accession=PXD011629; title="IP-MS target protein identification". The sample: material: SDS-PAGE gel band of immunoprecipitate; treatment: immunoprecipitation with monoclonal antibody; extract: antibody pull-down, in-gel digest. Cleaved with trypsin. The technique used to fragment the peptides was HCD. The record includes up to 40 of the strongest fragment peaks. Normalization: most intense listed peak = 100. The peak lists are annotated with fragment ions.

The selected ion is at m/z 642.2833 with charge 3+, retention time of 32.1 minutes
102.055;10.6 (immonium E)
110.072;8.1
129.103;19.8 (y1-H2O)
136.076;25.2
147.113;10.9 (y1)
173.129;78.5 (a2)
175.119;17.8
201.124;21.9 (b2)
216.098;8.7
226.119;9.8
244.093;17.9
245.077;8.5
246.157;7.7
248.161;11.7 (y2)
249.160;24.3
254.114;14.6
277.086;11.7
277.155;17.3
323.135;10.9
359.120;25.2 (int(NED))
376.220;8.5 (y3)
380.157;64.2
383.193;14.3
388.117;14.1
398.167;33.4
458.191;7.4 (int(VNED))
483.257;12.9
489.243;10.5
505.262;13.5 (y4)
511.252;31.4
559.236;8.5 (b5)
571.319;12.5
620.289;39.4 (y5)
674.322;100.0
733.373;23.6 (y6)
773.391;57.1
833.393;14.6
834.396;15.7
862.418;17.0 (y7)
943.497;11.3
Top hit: TVNEDVEEM[Oxidation]EIDEQTK
Match confidence: 99%
Modifications: oxidation on M9 | Chemical formula: C77H125N19O36S | Precursor mass error: +1.3 ppm | Explained intensity: 34% | Cleavages seen: 9 of 15 | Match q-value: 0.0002 | Source protein: Bromodomain adjacent to zinc finger domain protein 1A (BAZ1A, Q9NRL2) | Protein positions: 1030-1045 | Taxon: Homo sapiens